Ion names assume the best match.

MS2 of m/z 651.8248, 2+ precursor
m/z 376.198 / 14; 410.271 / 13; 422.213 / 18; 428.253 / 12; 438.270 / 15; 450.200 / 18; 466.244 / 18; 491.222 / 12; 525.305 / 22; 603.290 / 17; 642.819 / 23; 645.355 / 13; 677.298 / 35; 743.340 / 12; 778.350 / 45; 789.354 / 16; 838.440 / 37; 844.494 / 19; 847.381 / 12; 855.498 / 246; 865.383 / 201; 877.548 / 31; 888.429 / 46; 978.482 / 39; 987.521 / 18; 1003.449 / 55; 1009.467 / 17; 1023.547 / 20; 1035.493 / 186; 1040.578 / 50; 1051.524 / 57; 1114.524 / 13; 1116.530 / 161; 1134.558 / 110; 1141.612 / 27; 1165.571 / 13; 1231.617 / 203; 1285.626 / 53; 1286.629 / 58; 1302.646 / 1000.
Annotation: 376.20 (y3) | 491.22 (y4) | 677.30 (y5) | 778.35 (y6) | 865.38 (y7) | 978.48 (y8) | 1035.49 (y9) | 1134.56 (y10) | 1231.62 (y11) | 438.27 (b5) | 525.31 (b6) | 847.38 (y7-H2O) | 1116.53 (y10-H2O) | 642.82 (parent-H2O++) | 1302.65 (parent)
Hits:
1) APVGLSTWN(deam)NSR	probable
2) APVGLSTWNN(deam)SR	unlikely
Modifications: deamidation on N9
Elemental formula: C56H87N17O19
Theoretical neutral mass: 1301.6364 Da
Precursor mass error: -1.0 ppm
Explained intensity: 70%
Backbone bonds with an ion: 9 of 11
From protein: Uncharacterized protein (AM587_10010217, W2GE25)
Protein positions: 130-141
Species: Phytophthora nicotianae
Residues whose order the peaks leave open: N10-R12

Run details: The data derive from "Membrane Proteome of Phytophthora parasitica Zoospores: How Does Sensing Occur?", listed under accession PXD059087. The origin of the sample is Phytophthora nicotianae. Experimental condition: material: zoospore flagella membrane fraction; time: zoospore stage; medium: V8 liquid medium, then 2% water agar for 7 days, zoospores released in water; extract: membrane-enriched (Mem-PER), SDS-PAGE gel band in-gel tryptic digest. Enzyme used for proteolysis: trypsin. Tandem mass spectra were obtained on timsTOF Pro.